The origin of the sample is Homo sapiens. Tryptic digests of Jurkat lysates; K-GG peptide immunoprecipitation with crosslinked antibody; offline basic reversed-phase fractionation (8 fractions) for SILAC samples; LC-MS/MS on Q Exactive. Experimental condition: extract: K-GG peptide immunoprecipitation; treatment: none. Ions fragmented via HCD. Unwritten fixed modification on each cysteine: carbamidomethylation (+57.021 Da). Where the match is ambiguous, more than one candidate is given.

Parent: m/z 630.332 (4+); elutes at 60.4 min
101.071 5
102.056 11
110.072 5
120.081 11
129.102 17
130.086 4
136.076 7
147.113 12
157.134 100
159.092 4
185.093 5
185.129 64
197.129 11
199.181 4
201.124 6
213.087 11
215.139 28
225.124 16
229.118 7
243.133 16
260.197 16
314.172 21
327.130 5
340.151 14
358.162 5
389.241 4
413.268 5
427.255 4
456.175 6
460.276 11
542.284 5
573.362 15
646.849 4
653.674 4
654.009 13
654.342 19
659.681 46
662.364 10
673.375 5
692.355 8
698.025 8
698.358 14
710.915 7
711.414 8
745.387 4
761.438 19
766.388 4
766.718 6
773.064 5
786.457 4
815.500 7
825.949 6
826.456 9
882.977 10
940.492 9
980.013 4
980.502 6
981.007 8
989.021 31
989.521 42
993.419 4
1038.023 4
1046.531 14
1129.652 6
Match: ALELDPDNETYKSN[Deamidated]LKIAELKL
Probability correct: 90%
Other candidates: none
Modified residues: deamidation on N14
Monoisotopic mass: 2517.3214 Da
Explained intensity: 65%
Backbone bonds with an ion: 12 of 21
Taxon: Homo sapiens
What each peak is: immonium E (102.06), immonium Y (136.08), a2 (157.13), b2 (185.13), int. LD (229.12), int. LE (243.13), y2 (260.20), b3 (314.17), b4 (427.26), b5 (542.28), y5 (573.36), y17 3+ (659.68), y18 3+ (698.03), y18 3+ M+1 (698.36), y12 2+ (710.92), y12 2+ M+1 (711.41), y13 2+ (761.44), y14 2+ (825.95), y14 2+ M+1 (826.46), y15 2+ (882.98), y16 2+ (940.49), y17-H2O 2+ (980.01), y17-NH3 2+ (980.50), y17-NH3 2+ M+1 (981.01), y17 2+ (989.02), y17 2+ M+1 (989.52), y18-NH3 2+ (1038.02), y18 2+ (1046.53), y10 (1129.65)